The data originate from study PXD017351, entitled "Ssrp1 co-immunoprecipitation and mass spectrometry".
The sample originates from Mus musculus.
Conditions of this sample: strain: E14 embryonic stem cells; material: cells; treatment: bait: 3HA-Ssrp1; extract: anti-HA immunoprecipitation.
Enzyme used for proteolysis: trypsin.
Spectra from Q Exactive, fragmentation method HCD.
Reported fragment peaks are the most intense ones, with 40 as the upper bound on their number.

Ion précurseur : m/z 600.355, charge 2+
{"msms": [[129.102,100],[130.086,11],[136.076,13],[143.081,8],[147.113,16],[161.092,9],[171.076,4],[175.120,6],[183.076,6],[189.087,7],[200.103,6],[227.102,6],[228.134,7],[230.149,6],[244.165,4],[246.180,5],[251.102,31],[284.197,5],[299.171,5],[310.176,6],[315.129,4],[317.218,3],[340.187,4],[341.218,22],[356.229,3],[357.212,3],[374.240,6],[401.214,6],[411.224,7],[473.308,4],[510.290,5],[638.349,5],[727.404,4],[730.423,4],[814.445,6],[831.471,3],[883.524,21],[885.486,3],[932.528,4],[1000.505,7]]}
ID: STKPELAVQVK
Match probability: 99%
Next best: nothing close
Modified residues: none | Chemical formula: C53H94N14O17 | Theoretical neutral mass: 1198.6921 Da | Observed mass: 1198.695 Da | Order taken from the database: S1-T2, P4-A7
What each peak is:
  129.10 y1-H2O
  130.09 y1-NH3
  147.11 y1
  161.09 a2
  171.08 b2-H2O
  189.09 b2
  246.18 y2
  284.20 internal LAV
  299.17 b3-H2O
  340.19 internal PEL
  356.23 y3-H2O
  357.21 y3-NH3
  374.24 y3
  411.22 internal PELA
  473.31 y4
  510.29 internal PELAV
  638.35 b6-H2O
  727.40 b7
  883.52 y8
Likely interfering peptide: AQDASLNVPER (2+), giving y1 175.12, b2 200.10, b3 315.13, y3 401.21, y7 814.45, y9 1000.51